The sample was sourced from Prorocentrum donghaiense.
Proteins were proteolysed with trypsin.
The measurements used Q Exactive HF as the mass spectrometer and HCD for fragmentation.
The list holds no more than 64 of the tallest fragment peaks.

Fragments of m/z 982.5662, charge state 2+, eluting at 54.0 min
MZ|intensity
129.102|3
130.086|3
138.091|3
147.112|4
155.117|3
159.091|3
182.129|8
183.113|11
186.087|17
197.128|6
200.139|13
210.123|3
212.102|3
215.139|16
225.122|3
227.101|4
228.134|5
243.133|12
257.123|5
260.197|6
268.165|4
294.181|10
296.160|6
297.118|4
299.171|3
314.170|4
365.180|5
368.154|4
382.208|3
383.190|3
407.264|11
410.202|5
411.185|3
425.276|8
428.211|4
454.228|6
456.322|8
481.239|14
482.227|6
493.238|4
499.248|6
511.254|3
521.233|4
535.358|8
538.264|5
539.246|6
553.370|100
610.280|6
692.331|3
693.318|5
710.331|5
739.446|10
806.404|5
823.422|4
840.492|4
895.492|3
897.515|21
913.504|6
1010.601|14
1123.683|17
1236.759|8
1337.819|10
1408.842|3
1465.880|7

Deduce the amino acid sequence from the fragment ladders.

The precursor sits at m/z 982.5662 with charge 2+, so the neutral mass is 1963.118 Da.

y series | from C-terminus | start H2O + H+ (19.018):
y1 147.112: +128.094 = K
y2 260.197: +113.085 = L/I
y4 456.322: +196.125 = a mass that would fit P + V
y5 553.370: +97.048 = P
y6 739.446: +186.076 = W
y7 840.492: +101.046 = T
y8 897.515: +57.023 = G
y9 1010.601: +113.086 = L/I
y10 1123.683: +113.082 = L/I
y11 1236.759: +113.076 = L/I
y12 1337.819: +101.060 = T
y13 1408.842: +71.023 = A
y14 1465.880: +57.038 = G
Beyond the last y ion, up to the whole peptide (MH+): 498.25 = an open gap

b-ion ladder, read starting at the N-terminus, from a single proton (1.007):
b2 243.133: +242.126 = a mass that would fit E + L/I, or K + N
b3 314.170: +71.037 = A
b4 428.211: +114.041 = N
b5 499.248: +71.037 = A

The steps fix {242.126}ANAGATLLLGTWP{196.125}LK, where a mass stands for residues that they leave open. Mass does not tell L from I, so L stands for either.

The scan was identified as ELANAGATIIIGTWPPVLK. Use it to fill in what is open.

EL accounts for the 242.126 gap (calc. 242.127).
PV accounts for the 196.125 gap (calc. 196.121).
The peptide's calculated mass is 1963.114 Da.

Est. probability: 99%
Peak assignments: {"129.102": "y1-H2O", "130.086": "y1-NH3", "147.112": "y1", "159.091": "Imm-W", "186.087": "internal AN", "197.128": "internal PV", "215.139": "a2", "225.122": "b2-H2O", "243.133": "b2", "257.123": "internal ANA", "260.197": "y2", "294.181": "internal PPV", "296.160": "b3-H2O", "299.171": "internal LAN", "314.170": "b3", "407.264": "internal PPVL", "410.202": "b4-H2O", "411.185": "b4-NH3", "428.211": "b4", "456.322": "y4", "481.239": "b5-H2O", "482.227": "b5-NH3", "499.248": "b5", "538.264": "b6-H2O", "539.246": "b6-NH3", "553.370": "y5", "610.280": "b7-NH3", "739.446": "y6", "823.422": "b9-H2O", "840.492": "y7", "897.515": "y8", "1010.601": "y9", "1123.683": "y10", "1236.759": "y11", "1337.819": "y12", "1408.842": "y13", "1465.880": "y14"}